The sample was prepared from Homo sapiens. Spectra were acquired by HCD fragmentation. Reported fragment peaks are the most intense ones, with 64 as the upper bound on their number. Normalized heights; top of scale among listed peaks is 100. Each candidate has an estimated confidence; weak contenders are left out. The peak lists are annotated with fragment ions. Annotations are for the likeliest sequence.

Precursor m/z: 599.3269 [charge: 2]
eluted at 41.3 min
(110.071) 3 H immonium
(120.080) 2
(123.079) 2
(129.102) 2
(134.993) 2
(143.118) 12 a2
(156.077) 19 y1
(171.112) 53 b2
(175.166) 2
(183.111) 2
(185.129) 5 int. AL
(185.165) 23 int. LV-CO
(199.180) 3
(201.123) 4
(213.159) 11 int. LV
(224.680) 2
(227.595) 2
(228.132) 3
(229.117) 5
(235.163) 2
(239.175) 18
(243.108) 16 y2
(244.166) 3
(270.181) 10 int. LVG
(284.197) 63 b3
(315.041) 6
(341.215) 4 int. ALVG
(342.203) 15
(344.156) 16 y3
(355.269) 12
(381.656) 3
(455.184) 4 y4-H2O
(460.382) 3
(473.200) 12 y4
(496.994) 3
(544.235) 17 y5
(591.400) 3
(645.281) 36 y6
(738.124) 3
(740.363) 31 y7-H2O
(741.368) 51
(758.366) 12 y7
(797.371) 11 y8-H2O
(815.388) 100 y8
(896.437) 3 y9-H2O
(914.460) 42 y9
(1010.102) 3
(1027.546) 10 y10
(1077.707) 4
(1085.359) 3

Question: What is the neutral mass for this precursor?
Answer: It is 1196.639 Da, since (m/z − 1.00728) × 2 gives that value.

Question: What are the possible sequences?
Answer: VALVGLTAETSH (0.99)

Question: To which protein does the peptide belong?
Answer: Modulator of apoptosis 1 (MOAP1, Q96BY2), residues 64 to 75.

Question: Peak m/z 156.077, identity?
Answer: The peak at m/z 156.077 is y1: the last residue (H), charge 1+.

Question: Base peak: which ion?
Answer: The peak at m/z 815.388 is y8: the last 8 residues (GLTAETSH), charge 1+.